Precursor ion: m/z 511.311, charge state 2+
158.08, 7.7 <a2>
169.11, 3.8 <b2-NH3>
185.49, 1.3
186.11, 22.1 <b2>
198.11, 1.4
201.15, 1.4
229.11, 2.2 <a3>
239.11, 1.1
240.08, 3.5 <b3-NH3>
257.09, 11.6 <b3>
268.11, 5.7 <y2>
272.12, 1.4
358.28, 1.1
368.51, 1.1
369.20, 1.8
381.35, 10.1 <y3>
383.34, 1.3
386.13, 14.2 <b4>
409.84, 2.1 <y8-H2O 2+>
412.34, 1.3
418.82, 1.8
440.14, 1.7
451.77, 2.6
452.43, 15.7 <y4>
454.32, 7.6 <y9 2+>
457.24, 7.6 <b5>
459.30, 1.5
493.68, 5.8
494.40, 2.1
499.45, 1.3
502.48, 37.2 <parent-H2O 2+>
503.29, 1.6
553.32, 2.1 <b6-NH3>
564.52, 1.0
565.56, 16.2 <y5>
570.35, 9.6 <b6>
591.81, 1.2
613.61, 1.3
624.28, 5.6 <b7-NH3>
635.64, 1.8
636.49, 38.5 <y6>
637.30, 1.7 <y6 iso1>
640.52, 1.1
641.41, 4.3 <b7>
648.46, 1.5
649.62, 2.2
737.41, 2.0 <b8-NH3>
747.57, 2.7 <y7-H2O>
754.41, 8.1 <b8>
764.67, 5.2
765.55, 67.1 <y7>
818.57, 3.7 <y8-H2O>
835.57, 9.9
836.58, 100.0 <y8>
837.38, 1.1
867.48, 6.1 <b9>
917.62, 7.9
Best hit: NAAEAIAILK(+8.01) - near certain
Monoisotopic mass: 1020.6059 Da
Intensity explained: 86%
Cleavages seen: 9 of 9
From protein: Large ribosomal subunit protein uL22 (rplV, A6QJ87)
Residues: 28-37
Taxon: Staphylococcus aureus
Order not fixed by the main ion series: none

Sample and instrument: The origin of the sample is Staphylococcus aureus subsp. aureus str. Newman. Proteins were cut into peptides with trypsin. Precursor fragmentation: CID. Expect fragment mass errors of up to 0.5 m/z.